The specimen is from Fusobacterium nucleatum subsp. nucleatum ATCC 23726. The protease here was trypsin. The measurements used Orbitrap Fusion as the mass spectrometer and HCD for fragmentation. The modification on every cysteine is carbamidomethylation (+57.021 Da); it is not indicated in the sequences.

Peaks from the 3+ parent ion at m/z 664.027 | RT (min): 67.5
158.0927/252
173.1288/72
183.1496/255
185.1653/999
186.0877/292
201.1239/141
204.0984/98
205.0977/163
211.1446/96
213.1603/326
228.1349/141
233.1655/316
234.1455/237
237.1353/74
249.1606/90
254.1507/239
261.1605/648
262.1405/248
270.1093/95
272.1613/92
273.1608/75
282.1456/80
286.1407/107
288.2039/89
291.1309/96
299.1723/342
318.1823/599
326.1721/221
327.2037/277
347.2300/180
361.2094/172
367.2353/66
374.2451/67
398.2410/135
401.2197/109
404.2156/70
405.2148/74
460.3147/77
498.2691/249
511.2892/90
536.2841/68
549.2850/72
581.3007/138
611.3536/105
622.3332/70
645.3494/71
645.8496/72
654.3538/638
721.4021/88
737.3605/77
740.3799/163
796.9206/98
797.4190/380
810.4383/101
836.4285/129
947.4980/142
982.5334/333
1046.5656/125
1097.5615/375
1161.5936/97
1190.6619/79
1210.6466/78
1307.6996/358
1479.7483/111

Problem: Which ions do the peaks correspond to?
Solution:
  262.1405 y2
  361.2094 y3
  498.2691 y4
  611.3536 y5
  797.4190 y7
  982.5334 y9
  1097.5615 y10
  549.2850 y10(2+)
  1210.6466 y11
  1307.6996 y12
  654.3538 y12(2+)
  1479.7483 y14
  796.9206 y15(2+)
  213.1603 b2
  327.2037 b3
  398.2410 b4
  645.3494 y12-H2O(2+)
  185.1653 a2
  158.0927 NA-CO internal
  183.1496 PI-CO internal
  186.0877 NA internal
  211.1446 PI internal
  228.1349 IN internal
  237.1353 HV internal
  270.1093 GDP internal
  286.1407 LGD internal
  299.1723 INA internal
  326.1721 DPI internal
  511.2892 PIDGK internal
  645.8496 y12-H2O(2+) 13C

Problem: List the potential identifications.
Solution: {"VINALGDPIDGKGEIHVDK": 0.99}

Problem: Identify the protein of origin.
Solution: ATP synthase subunit alpha (atpA, Q8RGE0), residues 107 to 125.

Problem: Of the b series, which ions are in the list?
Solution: b2, b3 and b4.

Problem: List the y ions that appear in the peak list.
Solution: y2, y3, y4, y5, y7, y9, y10, y11, y12, y14 and y15.